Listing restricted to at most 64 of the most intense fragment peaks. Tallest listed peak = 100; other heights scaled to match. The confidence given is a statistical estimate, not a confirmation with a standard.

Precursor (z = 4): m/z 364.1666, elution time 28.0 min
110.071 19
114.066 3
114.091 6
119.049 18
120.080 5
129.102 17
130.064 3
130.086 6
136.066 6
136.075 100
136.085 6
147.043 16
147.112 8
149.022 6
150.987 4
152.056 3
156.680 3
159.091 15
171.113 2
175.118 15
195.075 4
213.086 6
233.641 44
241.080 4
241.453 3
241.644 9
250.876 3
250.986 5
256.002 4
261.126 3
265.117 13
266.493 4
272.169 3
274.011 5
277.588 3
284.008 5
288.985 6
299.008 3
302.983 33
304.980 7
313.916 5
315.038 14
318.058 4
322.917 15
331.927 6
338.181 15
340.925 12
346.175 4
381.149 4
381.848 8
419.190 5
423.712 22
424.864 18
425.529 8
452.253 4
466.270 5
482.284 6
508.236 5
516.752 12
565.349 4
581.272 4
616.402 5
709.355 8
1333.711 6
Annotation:
m/z 147.112: y1
m/z 466.270: y3
m/z 233.641: y3++
m/z 709.355: y5
m/z 423.712: y6++
m/z 516.752: y7++
m/z 581.272: y8++
m/z 129.102: y1-H2O
m/z 130.086: y1-NH3
m/z 346.175: y5-H2O++
m/z 508.236: y7-NH3++
m/z 265.117: a2
m/z 381.149: internal HQD
m/z 110.071: immonium H
m/z 136.075: immonium Y
m/z 159.091: immonium W
Candidate: YEEWHQDYRK
Certainty: 99%
Theoretical neutral mass: 1452.6422 Da
Mass error: -3.4 ppm
Share of listed intensity explained: 46%
Bond coverage: 6 of 9
Protein: Ubiquitin carboxyl-terminal hydrolase 25 (USP25, Q9UHP3)
Protein's organism: Homo sapiens
Observed mass: 1452.637 Da
Residues whose order the peaks leave open: Y1-E2, Q6-D7, Y8-R9

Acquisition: The sample was obtained from Homo sapiens. Fragmented by HCD.